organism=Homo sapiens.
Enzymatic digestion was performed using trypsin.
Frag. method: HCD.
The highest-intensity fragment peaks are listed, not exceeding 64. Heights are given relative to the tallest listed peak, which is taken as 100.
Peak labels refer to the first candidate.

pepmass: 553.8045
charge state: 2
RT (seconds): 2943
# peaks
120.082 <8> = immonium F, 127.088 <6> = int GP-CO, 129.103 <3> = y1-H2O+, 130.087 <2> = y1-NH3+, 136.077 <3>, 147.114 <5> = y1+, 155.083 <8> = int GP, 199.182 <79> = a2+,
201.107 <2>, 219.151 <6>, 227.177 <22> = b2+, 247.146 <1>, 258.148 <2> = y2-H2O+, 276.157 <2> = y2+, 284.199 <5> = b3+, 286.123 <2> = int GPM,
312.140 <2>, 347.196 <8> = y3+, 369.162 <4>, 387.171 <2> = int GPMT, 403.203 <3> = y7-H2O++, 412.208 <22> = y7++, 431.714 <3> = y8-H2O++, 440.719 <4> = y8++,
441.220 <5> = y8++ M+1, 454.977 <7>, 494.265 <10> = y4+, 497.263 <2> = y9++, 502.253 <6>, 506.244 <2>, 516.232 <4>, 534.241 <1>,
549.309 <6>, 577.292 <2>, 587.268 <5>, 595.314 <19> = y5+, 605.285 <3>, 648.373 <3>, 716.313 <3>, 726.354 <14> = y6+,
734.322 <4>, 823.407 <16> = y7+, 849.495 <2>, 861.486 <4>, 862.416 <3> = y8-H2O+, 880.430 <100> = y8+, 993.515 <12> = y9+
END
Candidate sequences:
1. LLGPMTFAEK: 0.99
Elemental formula: C51H83N11O14S
Calculated mass: 1105.5842 Da
Intensity explained: 84%
Cleavages seen: 9 of 9
Residues the ladder does not order: none